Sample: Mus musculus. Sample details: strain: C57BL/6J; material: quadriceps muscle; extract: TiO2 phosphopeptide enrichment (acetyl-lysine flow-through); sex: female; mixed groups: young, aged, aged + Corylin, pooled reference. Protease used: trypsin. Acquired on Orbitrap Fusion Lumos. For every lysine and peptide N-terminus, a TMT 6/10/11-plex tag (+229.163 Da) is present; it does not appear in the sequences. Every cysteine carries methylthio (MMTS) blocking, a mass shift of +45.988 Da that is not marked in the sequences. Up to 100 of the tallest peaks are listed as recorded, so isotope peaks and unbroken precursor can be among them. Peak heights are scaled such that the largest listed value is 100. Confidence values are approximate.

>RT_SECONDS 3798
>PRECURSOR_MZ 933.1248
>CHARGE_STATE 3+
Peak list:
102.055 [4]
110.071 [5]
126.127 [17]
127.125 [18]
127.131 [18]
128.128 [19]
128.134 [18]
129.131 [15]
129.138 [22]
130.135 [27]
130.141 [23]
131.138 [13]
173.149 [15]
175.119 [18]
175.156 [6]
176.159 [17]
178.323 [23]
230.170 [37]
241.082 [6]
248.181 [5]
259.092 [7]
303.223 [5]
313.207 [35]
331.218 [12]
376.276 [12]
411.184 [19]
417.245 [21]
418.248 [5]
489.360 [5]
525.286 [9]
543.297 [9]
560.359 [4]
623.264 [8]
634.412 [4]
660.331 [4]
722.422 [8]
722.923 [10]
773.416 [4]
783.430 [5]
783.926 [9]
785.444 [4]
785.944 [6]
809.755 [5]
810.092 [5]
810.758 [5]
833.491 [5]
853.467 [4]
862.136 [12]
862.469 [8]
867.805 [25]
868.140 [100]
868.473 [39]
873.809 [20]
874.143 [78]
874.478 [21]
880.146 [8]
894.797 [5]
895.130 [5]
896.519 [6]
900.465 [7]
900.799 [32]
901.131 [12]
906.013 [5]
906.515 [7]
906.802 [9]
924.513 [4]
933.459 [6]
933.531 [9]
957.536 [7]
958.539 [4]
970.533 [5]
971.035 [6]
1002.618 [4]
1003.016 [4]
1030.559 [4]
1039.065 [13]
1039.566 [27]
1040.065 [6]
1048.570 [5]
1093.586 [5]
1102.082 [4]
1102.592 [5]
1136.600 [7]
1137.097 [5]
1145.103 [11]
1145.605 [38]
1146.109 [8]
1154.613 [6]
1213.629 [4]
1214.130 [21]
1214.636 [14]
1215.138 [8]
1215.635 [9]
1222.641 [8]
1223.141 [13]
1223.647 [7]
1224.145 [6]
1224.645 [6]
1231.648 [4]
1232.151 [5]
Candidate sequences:
  T[Phospho]PDHEIQGS[Phospho]KEALIQDLER (firm, 99%)
Modified residues: phosphorylation on T1 and phosphorylation on S9
Molecular formula: C108[13C]8H193N29[15N]2O44P2
Error: +0.8 ppm
Bond coverage: 8 of 18
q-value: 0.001
Species: Mus musculus
Residues whose order the peaks leave open: P2-D3, H4-S9, K10-E11, A12-L13, Q15-D16, L17-E18
Ions assigned: [(102.055, "imm. E"), (110.071, "imm. H"), (126.127, "reporter"), (127.125, "reporter"), (127.131, "reporter"), (128.128, "reporter"), (128.134, "reporter"), (129.131, "reporter"), (129.138, "reporter"), (130.135, "reporter"), (130.141, "reporter"), (131.138, "reporter"), (175.119, "y1"), (230.170, "cleaved tag"), (411.184, "b1"), (417.245, "y3"), (418.248, "y3 iso1"), (525.286, "b3-H3PO4"), (623.264, "b3"), (660.331, "y5"), (722.422, "y10++"), (722.923, "y10++ iso1"), (773.416, "y6"), (785.444, "y12-H3PO4++"), (785.944, "y12-H3PO4++ iso1"), (900.465, "precursor-H3PO4+++"), (906.013, "y14-H3PO4++"), (906.515, "y14-H3PO4++ iso1"), (957.536, "y8"), (958.539, "y8 iso1"), (970.533, "y15-H3PO4++"), (971.035, "y15-H3PO4++ iso1"), (1039.065, "y16-H3PO4++"), (1039.566, "y16-H3PO4++ iso1"), (1040.065, "y16-H3PO4++ iso2"), (1145.103, "y18-H3PO4++")]